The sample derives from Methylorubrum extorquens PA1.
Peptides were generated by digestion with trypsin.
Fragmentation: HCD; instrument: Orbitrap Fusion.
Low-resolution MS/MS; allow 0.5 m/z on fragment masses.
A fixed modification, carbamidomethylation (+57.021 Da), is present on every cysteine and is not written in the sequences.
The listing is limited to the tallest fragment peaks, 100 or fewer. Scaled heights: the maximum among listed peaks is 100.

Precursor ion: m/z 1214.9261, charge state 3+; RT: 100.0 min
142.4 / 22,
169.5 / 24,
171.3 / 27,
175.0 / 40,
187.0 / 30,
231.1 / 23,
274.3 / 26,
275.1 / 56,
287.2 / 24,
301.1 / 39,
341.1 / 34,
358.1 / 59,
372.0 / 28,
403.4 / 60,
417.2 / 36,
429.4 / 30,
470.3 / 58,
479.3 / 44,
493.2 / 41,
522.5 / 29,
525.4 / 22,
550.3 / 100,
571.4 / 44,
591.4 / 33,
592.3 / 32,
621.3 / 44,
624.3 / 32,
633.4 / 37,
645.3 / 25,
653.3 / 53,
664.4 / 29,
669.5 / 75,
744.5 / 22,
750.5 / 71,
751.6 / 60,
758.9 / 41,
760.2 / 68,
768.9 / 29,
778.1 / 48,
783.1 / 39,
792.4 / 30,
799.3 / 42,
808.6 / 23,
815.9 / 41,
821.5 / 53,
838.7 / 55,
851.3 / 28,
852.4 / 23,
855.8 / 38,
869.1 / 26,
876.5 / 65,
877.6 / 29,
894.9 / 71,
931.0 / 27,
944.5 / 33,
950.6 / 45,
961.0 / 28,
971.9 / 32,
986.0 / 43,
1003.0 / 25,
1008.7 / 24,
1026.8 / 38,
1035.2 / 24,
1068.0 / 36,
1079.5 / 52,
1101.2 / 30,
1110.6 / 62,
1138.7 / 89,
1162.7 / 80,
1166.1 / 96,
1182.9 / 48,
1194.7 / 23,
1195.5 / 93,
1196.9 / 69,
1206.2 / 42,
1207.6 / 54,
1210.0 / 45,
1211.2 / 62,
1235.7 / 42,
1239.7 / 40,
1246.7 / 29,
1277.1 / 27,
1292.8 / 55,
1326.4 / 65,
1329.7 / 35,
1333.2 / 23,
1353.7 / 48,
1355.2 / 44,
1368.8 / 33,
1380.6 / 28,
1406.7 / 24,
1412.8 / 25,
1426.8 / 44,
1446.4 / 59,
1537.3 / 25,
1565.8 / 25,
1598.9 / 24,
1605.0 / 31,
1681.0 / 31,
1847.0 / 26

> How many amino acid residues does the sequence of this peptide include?
It has 34 residues.

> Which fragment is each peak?
274.3: y_2, 403.4: y_3, 550.3: y_4, 750.5: y_6, 821.5: y_7, 950.6: y_8, 1110.6: y_9, 591.4: y_10++, 1353.7: y_12, 971.9: y_18++, 1195.5: y_22++, 1329.7: y_25++, 171.3: b_3++, 470.3: b_4, 571.4: b_5, 838.7: b_8, 758.9: b_14++, 851.3: b_16++, 894.9: b_17++, 1003.0: b_19++, 1406.7: y_13-H2O

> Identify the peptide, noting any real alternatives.
RLAETPGLFDGPVYLASGCTLADGACEASLFEVR
P(correct): 99%

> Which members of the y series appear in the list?
y2, y3, y4, y6, y7, y8, y9, y10, y12, y18, y22 and y25.

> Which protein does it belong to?
NUDIX hydrolase (Mchl_2899, B7KQH4), residues 47 to 80.